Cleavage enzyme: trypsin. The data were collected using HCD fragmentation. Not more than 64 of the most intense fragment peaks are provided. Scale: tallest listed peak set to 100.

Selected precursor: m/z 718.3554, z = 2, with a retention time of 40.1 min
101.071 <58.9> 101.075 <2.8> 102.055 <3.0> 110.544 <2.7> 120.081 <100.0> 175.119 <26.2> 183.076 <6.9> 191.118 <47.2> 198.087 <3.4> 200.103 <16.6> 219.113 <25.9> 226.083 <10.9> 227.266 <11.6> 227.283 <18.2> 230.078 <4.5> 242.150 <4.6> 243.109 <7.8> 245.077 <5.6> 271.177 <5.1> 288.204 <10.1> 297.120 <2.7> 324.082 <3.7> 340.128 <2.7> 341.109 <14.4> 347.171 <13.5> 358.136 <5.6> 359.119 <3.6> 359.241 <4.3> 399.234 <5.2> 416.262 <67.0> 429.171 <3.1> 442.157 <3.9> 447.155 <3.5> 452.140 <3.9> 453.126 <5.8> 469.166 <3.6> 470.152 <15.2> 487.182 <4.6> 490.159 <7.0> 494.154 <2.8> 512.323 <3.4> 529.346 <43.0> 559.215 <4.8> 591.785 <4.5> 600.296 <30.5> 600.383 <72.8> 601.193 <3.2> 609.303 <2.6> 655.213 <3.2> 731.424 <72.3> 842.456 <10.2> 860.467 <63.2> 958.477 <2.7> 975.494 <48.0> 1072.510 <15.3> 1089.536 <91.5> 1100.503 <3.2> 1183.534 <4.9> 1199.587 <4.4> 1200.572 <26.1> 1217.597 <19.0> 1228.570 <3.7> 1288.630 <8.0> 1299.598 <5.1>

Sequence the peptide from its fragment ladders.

For precursor m/z 718.3554 and charge 2+: neutral mass 1434.696 Da.

In the y series, reading runs from the C-terminus and begins at water plus a proton (19.018):
y1 175.119: +156.101 = R
y2 288.204: +113.085 = L/I
y3 359.241: +71.037 = A
y4 416.262: +57.021 = G
y5 529.346: +113.084 = L/I
y6 600.383: +71.037 = A
y7 731.424: +131.041 = M
y8 860.467: +129.043 = E
y9 975.494: +115.027 = D
y10 1089.536: +114.042 = N
y11 1217.597: +128.061 = Q
y12 1288.630: +71.033 = A
Remaining mass between the last y ion and MH+: 147.07 = F

b series, read from the N-terminus, beginning at a proton (1.007):
b2 219.113: +218.106 = maybe A + F; order not shown
b3 347.171: +128.058 = Q

So the match is FAQNDEMALGALR, and its mass works out to 1434.693 Da. These steps cannot tell L from I.

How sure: almost certain
Annotated peaks: 101.071 = Q immonium, 102.055 = E immonium, 120.081 = F immonium, 175.119 = y1, 191.118 = a2, 200.103 = internal-AQ, 219.113 = b2, 230.078 = internal-ND, 242.150 = internal-ALG, 243.109 = internal-QN, 245.077 = internal-DE, 271.177 = y2-NH3, 288.204 = y2, 341.109 = internal-NDE-H2O, 347.171 = b3, 358.136 = internal-QND, 359.119 = internal-NDE, 359.241 = y3, 399.234 = y4-NH3, 416.262 = y4, 429.171 = internal-AQND, 447.155 = internal-DEMA, 487.182 = internal-QNDE, 490.159 = internal-NDEM, 512.323 = y5-NH3, 529.346 = y5, 559.215 = b5-NH3, 600.296 = y11-H2O++, 600.383 = y6, 609.303 = y11++, 731.424 = y7, 842.456 = y8-H2O, 860.467 = y8, 975.494 = y9, 1072.510 = y10-NH3, 1089.536 = y10, 1199.587 = y11-H2O, 1200.572 = y11-NH3, 1217.597 = y11, 1288.630 = y12